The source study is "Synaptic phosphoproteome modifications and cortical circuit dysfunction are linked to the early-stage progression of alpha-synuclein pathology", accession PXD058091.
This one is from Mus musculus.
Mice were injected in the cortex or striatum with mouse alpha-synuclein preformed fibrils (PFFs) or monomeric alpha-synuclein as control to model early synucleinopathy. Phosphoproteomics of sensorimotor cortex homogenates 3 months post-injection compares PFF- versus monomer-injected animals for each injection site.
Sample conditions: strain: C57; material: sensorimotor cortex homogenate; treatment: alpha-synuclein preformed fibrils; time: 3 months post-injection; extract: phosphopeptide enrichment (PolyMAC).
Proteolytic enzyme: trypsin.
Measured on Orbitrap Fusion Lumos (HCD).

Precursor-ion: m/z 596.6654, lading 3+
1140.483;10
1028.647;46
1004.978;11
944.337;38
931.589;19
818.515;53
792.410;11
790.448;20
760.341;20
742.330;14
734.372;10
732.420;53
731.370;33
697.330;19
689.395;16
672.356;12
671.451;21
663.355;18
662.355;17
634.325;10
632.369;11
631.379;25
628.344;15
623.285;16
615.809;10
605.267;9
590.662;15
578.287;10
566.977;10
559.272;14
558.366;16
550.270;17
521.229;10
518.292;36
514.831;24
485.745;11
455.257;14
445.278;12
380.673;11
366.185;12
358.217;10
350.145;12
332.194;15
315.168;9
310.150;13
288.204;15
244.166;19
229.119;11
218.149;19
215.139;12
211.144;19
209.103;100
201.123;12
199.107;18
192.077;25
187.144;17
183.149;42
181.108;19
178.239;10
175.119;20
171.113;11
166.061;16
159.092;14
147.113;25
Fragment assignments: y1 (147.113), internal TP-CO (171.113), a2 (181.108), internal PL-CO (183.149), internal TP (199.107), y2-NH3 (201.123), b2 (209.103), internal PL (211.144), y2 (218.149), b3 (310.150), y3-NH3 (315.168), y3 (332.194), internal PDH (350.145), b7^2 (380.673), y4 (445.278), b9^2 (485.745), y9^2 (514.831), b10-H2O^2 (550.270), y5 (558.366), b10^2 (559.272), parent-H2O^3 (590.662), b6-H2O (605.267), b11^2 (615.809), b6 (623.285), y11-NH3^2 (632.369), b12-H2O^2 (663.355), y6 (671.451), b12^2 (672.356), y12^2 (689.395), b7-H2O (742.330), b7 (760.341), y14^2 (790.448), y7 (818.515), y8 (931.589), y9 (1028.647)
Peptide call: AHTTPDHPLFLLLNAK
Match probability: 0.99
Mass error: +0.8 ppm | Intensity explained: 58% | Backbone bonds with an ion: 13 of 15 | Precursor neutral mass: 1786.974 Da | Residues whose order the peaks leave open: A1-H2, P5-D6